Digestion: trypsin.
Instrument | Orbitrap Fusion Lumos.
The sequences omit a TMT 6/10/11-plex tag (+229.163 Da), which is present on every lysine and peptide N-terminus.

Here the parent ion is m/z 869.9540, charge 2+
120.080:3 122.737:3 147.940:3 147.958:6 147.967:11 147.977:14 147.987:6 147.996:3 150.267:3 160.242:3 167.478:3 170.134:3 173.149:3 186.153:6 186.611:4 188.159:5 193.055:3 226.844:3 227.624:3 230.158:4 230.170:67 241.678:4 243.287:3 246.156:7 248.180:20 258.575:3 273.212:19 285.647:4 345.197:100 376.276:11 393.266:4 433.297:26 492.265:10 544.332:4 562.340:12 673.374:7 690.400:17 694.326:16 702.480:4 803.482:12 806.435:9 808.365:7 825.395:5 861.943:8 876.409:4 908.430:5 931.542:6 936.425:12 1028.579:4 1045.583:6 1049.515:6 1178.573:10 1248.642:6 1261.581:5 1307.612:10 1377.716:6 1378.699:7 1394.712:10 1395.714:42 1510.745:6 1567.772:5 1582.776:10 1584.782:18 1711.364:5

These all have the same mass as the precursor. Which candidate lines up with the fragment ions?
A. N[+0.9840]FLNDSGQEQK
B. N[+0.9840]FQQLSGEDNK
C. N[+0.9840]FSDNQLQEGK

C, that is, N[+0.9840]FSDNQLQEGK.

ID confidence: 0.99
Assigned peaks: 120.080 (imm(F)) | 230.170 (tag ion) | 345.197 (b1) | 376.276 (y1) | 433.297 (y2) | 492.265 (b2) | 544.332 (y3-18) | 562.340 (y3) | 673.374 (y4-17) | 690.400 (y4) | 694.326 (b4) | 803.482 (y5) | 808.365 (b5) | 908.430 (a6) | 931.542 (y6) | 936.425 (b6) | 1045.583 (y7) | 1049.515 (b7) | 1394.712 (y10)